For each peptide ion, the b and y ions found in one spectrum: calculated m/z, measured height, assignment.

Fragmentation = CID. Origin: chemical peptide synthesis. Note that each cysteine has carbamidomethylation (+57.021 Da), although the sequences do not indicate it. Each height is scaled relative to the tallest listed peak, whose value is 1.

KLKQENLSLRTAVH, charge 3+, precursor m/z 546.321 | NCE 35
156.077 0.037 "y1"
214.119 0.001 "y4^2"
242.186 0.024 "b2"
255.145 0.012 "y2"
292.169 0.001 "y5^2"
314.195 0.001 "b5^2"
326.182 0.004 "y3"
348.711 0.004 "y6^2"
370.281 0.023 "b3"
371.216 0.009 "b6^2"
392.227 0.006 "y7^2"
427.230 0.014 "y4"
427.758 0.014 "b7^2"
448.769 0.012 "y8^2"
471.274 0.005 "b8^2"
498.340 0.018 "b4"
505.791 0.040 "y9^2"
527.816 0.009 "b9^2"
570.312 0.035 "y10^2"
583.331 0.020 "y5"
605.867 0.022 "b10^2"
627.382 0.034 "b5"
634.341 0.118 "y11^2"
656.391 0.006 "b11^2"
691.909 0.068 "b12^2"
696.415 0.022 "y6"
698.389 0.313 "y12^2"
741.425 1.000 "b6"
741.444 1.000 "b13^2"
754.931 0.296 "y13^2"
783.447 0.039 "y7"
854.509 0.003 "b7"
896.531 0.007 "y8"
941.541 0.002 "b8"
1010.574 0.007 "y9"
1054.625 0.001 "b9"
1139.617 0.005 "y10"
1267.675 0.002 "y11"
1382.811 0.001 "b12"

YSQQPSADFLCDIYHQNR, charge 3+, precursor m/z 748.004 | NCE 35
251.103 0.006 "b2"
277.643 0.003 "y4^2"
289.162 0.002 "y2"
359.175 0.006 "y5^2"
379.161 0.011 "b3"
415.717 0.004 "y6^2"
417.220 0.007 "y3"
473.230 0.007 "y7^2"
507.220 0.065 "b4"
553.246 0.008 "y8^2"
554.279 0.014 "y4"
604.273 0.006 "b5"
609.788 0.006 "y9^2"
683.322 0.025 "y10^2"
691.305 0.022 "b6"
717.343 0.030 "y5"
740.836 0.008 "y11^2"
762.342 0.005 "b7"
776.354 0.016 "y12^2"
819.870 0.033 "y13^2"
830.427 0.007 "y6"
868.396 1.000 "y14^2"
877.369 0.006 "b8"
913.396 0.003 "b15^2"
932.426 0.106 "y15^2"
945.454 0.006 "y7"
977.425 0.005 "b16^2"
996.455 0.031 "y16^2"
1024.437 0.004 "b9"
1034.447 0.009 "b17^2"
1039.971 0.015 "y17^2"
1105.484 0.005 "y8"
1137.521 0.004 "b10"
1218.568 0.007 "y9"
1297.552 0.001 "b11"
1365.637 0.003 "y10"
1412.579 0.001 "b12"
1480.664 0.001 "y11"
1525.663 0.001 "b13"
1735.786 0.001 "y14"

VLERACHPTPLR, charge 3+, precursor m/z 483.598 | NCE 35
175.119 0.077 "y1"
193.132 0.007 "y3^2"
213.160 0.050 "b2"
285.174 0.019 "b5^2"
288.203 0.023 "y2"
292.182 0.550 "y5^2"
342.202 0.012 "b3"
360.711 0.073 "y6^2"
365.189 0.056 "b6^2"
385.256 0.584 "y3"
433.719 0.765 "b7^2"
440.727 0.088 "y7^2"
476.245 0.021 "y8^2"
482.245 0.001 "b8^2"
486.303 0.040 "y4"
498.303 0.029 "b4"
569.341 0.033 "b5"
581.295 0.108 "b10^2"
583.356 1.000 "y5"
618.817 0.503 "y10^2"
637.837 0.082 "b11^2"
675.359 0.385 "y11^2"
720.415 0.025 "y6"
729.371 0.256 "b6"
866.430 0.655 "b7"
880.446 0.003 "y7"

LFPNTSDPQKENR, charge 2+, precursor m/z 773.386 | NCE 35
261.160 0.004 "b2"
289.162 0.030 "y2"
358.213 0.001 "b3"
386.209 0.004 "y6^2"
418.204 0.016 "y3"
472.255 0.002 "b4"
487.239 0.002 "y8^2"
537.762 0.016 "y9^2"
546.299 0.014 "y4"
573.303 0.004 "b5"
594.784 0.015 "y10^2"
643.310 1.000 "y11^2"
660.335 0.005 "b6"
674.358 0.005 "y5"
686.331 0.002 "b12^2"
716.844 0.053 "y12^2"
771.411 0.001 "y6"
775.362 0.001 "b7"
872.415 0.001 "b8"
886.438 0.022 "y7"
973.470 0.031 "y8"
1000.473 0.003 "b9"
1074.517 0.027 "y9"
1128.568 0.003 "b10"
1188.560 0.009 "y10"
1257.611 0.013 "b11"
1285.613 0.048 "y11"
1371.654 0.004 "b12"

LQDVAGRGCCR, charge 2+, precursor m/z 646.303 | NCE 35
242.150 0.033 "b2"
335.150 0.023 "y2"
354.655 0.003 "y5^2"
357.177 0.093 "b3"
383.166 0.018 "y6^2"
399.217 0.002 "b8^2"
418.684 0.026 "y7^2"
456.245 0.012 "b4"
468.219 1.000 "y8^2"
479.232 0.001 "b9^2"
495.180 0.015 "y3"
525.732 0.106 "y9^2"
527.282 0.019 "b5"
552.202 0.145 "y4"
559.247 0.017 "b10^2"
584.304 0.020 "b6"
589.761 0.029 "y10^2"
708.303 0.010 "y5"
740.405 0.063 "b7"
765.324 0.011 "y6"
797.426 0.018 "b8"
836.361 0.011 "y7"
957.457 0.019 "b9"
1050.457 0.010 "y9"
1117.488 0.024 "b10"
1178.515 0.001 "y10"

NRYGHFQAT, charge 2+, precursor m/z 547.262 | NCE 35
191.103 0.004 "y2"
271.151 0.021 "b2"
302.148 0.008 "y5^2"
314.651 0.012 "b5^2"
319.161 0.019 "y3"
388.185 0.060 "b6^2"
434.215 0.019 "b3"
452.215 0.760 "b7^2"
466.230 0.029 "y4"
487.733 1.000 "b8^2"
490.241 0.005 "y8^2"
491.236 0.018 "b4"
603.289 0.013 "y5"
628.295 0.152 "b5"
660.310 0.011 "y6"
775.363 0.123 "b6"
823.373 0.036 "y7"
903.422 0.016 "b7"
974.459 0.002 "b8"

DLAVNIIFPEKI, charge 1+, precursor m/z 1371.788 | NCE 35
399.224 0.031 "b4"
486.292 0.493 "y4"
513.267 0.060 "b5"
626.351 0.418 "b6"
633.361 1.000 "y5"
739.435 0.339 "b7"
746.445 0.377 "y6"
859.529 0.112 "y7"
886.503 0.659 "b8"
973.572 0.383 "y8"
983.556 0.038 "b9"
1072.640 0.178 "y9"
1112.599 0.069 "b10"
1143.677 0.124 "y10"
1240.694 0.143 "b11"
1256.761 0.601 "y11"